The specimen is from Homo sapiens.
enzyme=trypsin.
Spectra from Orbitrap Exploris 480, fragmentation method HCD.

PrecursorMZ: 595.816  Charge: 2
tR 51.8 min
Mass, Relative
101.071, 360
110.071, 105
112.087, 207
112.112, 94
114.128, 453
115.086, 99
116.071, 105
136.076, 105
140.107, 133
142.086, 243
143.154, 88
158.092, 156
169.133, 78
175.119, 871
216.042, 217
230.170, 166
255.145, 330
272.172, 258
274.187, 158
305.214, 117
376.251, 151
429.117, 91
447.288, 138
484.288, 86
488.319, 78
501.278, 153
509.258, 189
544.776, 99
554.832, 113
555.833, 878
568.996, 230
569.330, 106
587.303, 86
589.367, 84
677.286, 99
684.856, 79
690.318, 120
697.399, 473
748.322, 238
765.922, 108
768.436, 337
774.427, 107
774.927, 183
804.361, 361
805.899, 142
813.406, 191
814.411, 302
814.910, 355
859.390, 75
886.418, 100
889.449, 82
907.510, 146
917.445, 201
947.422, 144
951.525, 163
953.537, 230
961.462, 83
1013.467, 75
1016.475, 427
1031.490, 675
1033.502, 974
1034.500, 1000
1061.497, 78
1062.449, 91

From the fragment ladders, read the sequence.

Precursor m/z = 595.816, charge = 2+, neutral mass = 1189.617 Da.

b series | from N-terminus | start H+ (1.007):
b1 376.251: +375.244 = A with the terminal +304.21
b2 447.288: +71.037 = A
b3 690.318: +243.030 = Y(+79.97)
b4 804.361: +114.043 = N
b5 917.445: +113.084 = L/I
Difference between MH+ less water and the last b ion: 255.17 = a gap that may be R + V (this step gives no order)

Result: [TMTpro]-AAY[Phospho]NL[255.17 Da], incomplete where a mass is shown. Read L as L or I.

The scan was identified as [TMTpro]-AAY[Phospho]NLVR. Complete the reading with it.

VR accounts for the 255.17 gap (calc. 255.170).
Its calculated mass is 1189.618 Da, and the precursor gives 1189.617.

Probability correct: 0.99
Annotated peaks: 112.09 Imm-R-NH3 | 136.08 Imm-Y | 158.09 y1-NH3 | 175.12 y1 | 216.04 Imm-Y(ph) | 274.19 y2 | 305.21 whole tag | 376.25 b1 | 447.29 b2 | 484.29 y4-NH3 | 587.30 p-NH3 2+ | 690.32 b3 | 804.36 b4 | 889.45 a5 | 917.45 b5